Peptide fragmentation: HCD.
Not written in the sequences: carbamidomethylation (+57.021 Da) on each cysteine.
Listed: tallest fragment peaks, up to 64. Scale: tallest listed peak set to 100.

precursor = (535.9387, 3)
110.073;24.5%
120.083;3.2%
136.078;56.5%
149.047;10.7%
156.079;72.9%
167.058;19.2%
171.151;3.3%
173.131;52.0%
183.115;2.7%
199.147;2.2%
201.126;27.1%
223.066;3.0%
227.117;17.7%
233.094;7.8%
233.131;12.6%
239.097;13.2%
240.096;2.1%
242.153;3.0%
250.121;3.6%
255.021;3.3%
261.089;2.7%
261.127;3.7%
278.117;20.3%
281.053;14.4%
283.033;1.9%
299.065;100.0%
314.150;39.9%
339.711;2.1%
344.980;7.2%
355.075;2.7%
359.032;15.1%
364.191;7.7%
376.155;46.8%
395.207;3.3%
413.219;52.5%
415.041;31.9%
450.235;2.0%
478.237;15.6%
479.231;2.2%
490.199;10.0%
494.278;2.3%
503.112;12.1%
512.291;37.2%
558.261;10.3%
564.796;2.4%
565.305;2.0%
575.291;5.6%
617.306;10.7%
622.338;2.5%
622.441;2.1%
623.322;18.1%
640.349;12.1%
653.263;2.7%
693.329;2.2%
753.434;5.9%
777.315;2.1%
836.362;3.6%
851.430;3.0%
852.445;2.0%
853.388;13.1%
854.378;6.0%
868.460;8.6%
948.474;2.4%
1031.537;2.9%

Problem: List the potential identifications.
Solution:
1) SLYNPYDLQVVSAH - 99%

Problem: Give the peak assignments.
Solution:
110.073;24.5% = H immonium
120.083;3.2% = ?
136.078;56.5% = Y immonium
149.047;10.7% = ?
156.079;72.9% = y1
167.058;19.2% = ?
171.151;3.3% = internal-VV-CO
173.131;52.0% = a2
183.115;2.7% = b2-H2O
199.147;2.2% = internal-VV
201.126;27.1% = b2
223.066;3.0% = ?
227.117;17.7% = y2
233.094;7.8% = ?
233.131;12.6% = internal-PY-CO
239.097;13.2% = ?
240.096;2.1% = ?
242.153;3.0% = internal-LQ
250.121;3.6% = internal-YN-CO
255.021;3.3% = ?
261.089;2.7% = ?
261.127;3.7% = internal-PY
278.117;20.3% = internal-YN
281.053;14.4% = ?
283.033;1.9% = ?
299.065;100.0% = ?
314.150;39.9% = y3
339.711;2.1% = ?
344.980;7.2% = ?
355.075;2.7% = ?
359.032;15.1% = ?
364.191;7.7% = b3
376.155;46.8% = internal-PYD
395.207;3.3% = y4-H2O
413.219;52.5% = y4
415.041;31.9% = ?
450.235;2.0% = ?
478.237;15.6% = b4
479.231;2.2% = ?
490.199;10.0% = internal-NPYD
494.278;2.3% = y5-H2O
503.112;12.1% = ?
512.291;37.2% = y5
558.261;10.3% = b5-NH3
564.796;2.4% = y10++
565.305;2.0% = ?
575.291;5.6% = b5
617.306;10.7% = ?
622.338;2.5% = y6-H2O
622.441;2.1% = ?
623.322;18.1% = y6-NH3
640.349;12.1% = y6
653.263;2.7% = ?
693.329;2.2% = ?
753.434;5.9% = y7
777.315;2.1% = ?
836.362;3.6% = b7-NH3
851.430;3.0% = y8-NH3
852.445;2.0% = ?
853.388;13.1% = b7
854.378;6.0% = ?
868.460;8.6% = y8
948.474;2.4% = ?
1031.537;2.9% = y9